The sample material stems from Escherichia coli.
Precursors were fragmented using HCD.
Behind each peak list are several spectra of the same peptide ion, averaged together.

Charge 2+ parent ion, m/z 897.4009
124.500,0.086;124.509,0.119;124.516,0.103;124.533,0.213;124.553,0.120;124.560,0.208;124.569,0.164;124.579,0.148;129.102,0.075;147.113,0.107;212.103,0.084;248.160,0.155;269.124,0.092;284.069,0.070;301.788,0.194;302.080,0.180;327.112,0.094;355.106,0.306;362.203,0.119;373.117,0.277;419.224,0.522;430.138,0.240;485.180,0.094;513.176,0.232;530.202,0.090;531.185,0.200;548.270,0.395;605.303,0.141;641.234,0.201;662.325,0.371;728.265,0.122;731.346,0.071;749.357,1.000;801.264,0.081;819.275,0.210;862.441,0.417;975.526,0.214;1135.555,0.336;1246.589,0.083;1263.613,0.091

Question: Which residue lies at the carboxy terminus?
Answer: That is lysine (K).

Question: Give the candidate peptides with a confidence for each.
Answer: C[+39.9949]ASAGTQC[+57.0215]LISGWGNTK
Posterior probability: 0.99
Other candidates: none in contention

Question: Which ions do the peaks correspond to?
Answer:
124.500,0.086 ?;124.509,0.119 ?;124.516,0.103 ?;124.533,0.213 ?;124.553,0.120 ?;124.560,0.208 ?;124.569,0.164 ?;124.579,0.148 ?;129.102,0.075 y1-18;147.113,0.107 y1;212.103,0.084 ?;248.160,0.155 y2;269.124,0.092 ?;284.069,0.070 b3-18;301.788,0.194 ?;302.080,0.180 b3;327.112,0.094 ?;355.106,0.306 b4-18;362.203,0.119 y3;373.117,0.277 b4;419.224,0.522 y4;430.138,0.240 b5;485.180,0.094 ?;513.176,0.232 b6-18;530.202,0.090 ?;531.185,0.200 b6;548.270,0.395 ?;605.303,0.141 y5;641.234,0.201 b7-18;662.325,0.371 y6;728.265,0.122 ?;731.346,0.071 y7-18;749.357,1.000 y7;801.264,0.081 b8-18;819.275,0.210 b8;862.441,0.417 y8;975.526,0.214 y9;1135.555,0.336 y10;1246.589,0.083 y11-17;1263.613,0.091 y11

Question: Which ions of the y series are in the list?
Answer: y1, y2, y3, y4, y5, y6, y7, y8, y9, y10 and y11.

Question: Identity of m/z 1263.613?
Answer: That's y11 at m/z 1263.613, in other words the last 11 residues (QCLISGWGNTK), charge 1+.